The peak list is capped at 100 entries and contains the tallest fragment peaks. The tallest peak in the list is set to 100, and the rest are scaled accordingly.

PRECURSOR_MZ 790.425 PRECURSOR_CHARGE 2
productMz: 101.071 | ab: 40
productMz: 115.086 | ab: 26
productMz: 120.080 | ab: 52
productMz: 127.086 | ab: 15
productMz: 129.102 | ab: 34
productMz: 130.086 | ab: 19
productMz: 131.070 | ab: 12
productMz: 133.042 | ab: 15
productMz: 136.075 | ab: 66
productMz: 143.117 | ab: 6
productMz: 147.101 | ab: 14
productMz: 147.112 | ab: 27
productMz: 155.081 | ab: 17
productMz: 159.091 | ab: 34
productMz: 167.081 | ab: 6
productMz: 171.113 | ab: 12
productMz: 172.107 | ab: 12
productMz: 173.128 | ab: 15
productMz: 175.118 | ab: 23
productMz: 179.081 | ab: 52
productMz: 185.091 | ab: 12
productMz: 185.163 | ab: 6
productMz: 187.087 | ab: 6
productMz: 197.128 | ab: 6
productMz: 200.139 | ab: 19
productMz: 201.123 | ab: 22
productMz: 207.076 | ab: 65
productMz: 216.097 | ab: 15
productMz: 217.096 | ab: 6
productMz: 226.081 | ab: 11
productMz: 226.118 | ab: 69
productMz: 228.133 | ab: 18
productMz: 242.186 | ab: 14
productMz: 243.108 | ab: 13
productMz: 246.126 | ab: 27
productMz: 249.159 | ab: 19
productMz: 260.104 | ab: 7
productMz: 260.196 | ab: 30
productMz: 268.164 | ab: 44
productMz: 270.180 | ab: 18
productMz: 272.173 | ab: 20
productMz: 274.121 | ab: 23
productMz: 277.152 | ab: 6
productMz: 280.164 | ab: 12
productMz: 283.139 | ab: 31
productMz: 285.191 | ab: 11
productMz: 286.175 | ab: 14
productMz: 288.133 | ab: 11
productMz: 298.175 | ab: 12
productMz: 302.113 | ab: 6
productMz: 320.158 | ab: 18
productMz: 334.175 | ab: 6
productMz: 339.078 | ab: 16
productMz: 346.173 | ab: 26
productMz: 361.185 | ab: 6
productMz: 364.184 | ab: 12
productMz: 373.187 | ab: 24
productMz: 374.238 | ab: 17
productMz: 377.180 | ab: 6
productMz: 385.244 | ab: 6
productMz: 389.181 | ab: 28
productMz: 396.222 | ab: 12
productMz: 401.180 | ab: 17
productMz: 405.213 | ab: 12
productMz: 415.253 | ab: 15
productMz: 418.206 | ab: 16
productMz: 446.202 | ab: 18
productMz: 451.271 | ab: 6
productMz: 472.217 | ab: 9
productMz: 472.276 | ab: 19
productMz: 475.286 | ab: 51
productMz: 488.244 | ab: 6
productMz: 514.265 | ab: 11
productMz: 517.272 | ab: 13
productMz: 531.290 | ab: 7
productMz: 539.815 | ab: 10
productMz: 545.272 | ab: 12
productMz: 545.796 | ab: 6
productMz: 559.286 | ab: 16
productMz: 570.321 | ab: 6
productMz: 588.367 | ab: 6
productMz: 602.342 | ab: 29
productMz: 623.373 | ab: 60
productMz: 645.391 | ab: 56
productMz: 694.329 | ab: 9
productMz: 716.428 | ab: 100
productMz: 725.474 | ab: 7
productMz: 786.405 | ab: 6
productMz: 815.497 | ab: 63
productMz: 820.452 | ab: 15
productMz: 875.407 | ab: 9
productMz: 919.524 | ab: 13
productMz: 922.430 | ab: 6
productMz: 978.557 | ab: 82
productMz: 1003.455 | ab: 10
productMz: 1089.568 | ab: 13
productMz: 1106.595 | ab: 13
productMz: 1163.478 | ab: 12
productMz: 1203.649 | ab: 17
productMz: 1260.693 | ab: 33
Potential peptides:
1. [Carbamyl]-YLGPQYVAGITNLK (prob. 90%)
Formula: C73H114N18O21
Calculated monoisotopic mass: 1578.8406 Da
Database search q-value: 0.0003
Source protein: Lactotransferrin (LTF, P02788)
Position in protein: 681-694
Organism: Homo sapiens
Explained peaks:
101.071  imm(Q)
129.102  y1-H2O
130.086  y1-NH3
136.075  imm(Y)
147.112  y1
179.081  a1
207.076  b1
228.133  internal-VAG
242.186  y2-H2O
260.196  y2
268.164  internal-LGP
283.139  internal-GPQ
320.158  b2
334.175  internal-YVA
374.238  y3
377.180  b3
389.181  internal-PQY
396.222  internal-LGPQ
446.202  internal-GPQY
475.286  y4
559.286  internal-PQYVA
588.367  y5
602.342  y11(2+)
645.391  y6
716.428  y7
815.497  y8
978.557  y9
1260.693  y12

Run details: The study's record names Mycobacterium tuberculosis and Homo sapiens. Conditions of this sample: extract: FASP tryptic digest. Digestion enzyme: trypsin. Setup: Q Exactive, HCD.